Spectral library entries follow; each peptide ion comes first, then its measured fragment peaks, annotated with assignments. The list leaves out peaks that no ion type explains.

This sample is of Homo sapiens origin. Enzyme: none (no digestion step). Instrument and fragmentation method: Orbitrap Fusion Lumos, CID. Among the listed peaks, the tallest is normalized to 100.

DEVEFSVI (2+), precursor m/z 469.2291
(231.171;14) "y2"
(245.077;13) "b2"
(318.202;20) "y3"
(344.145;8) "b3"
(594.318;7) "y5"
(620.258;38) "b5"
(707.291;13) "b6"
(788.349;64) "b7-H2O"
(806.360;100) "b7"
P(correct): 98%